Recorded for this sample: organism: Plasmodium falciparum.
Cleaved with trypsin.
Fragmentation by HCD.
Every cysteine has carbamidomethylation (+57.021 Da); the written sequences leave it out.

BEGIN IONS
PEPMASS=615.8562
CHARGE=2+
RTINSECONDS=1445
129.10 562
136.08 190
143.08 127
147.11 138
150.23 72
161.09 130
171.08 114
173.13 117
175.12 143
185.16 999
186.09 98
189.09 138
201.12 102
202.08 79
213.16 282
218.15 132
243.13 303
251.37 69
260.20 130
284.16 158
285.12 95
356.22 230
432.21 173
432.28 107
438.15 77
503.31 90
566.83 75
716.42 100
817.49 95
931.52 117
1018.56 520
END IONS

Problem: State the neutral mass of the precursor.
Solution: From (m/z − 1.00728) × 2 we get 1229.698 Da.

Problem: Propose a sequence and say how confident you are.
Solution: VLSNTVNATIAK 99%

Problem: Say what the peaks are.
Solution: 129.10 = y1-H2O, 147.11 = y1, 185.16 = a2, 186.09 = internal NA, 201.12 = y2-NH3, 202.08 = internal SN, 213.16 = b2, 218.15 = y2, 432.28 = y4, 503.31 = y5, 817.49 = y8, 931.52 = y9, 1018.56 = y10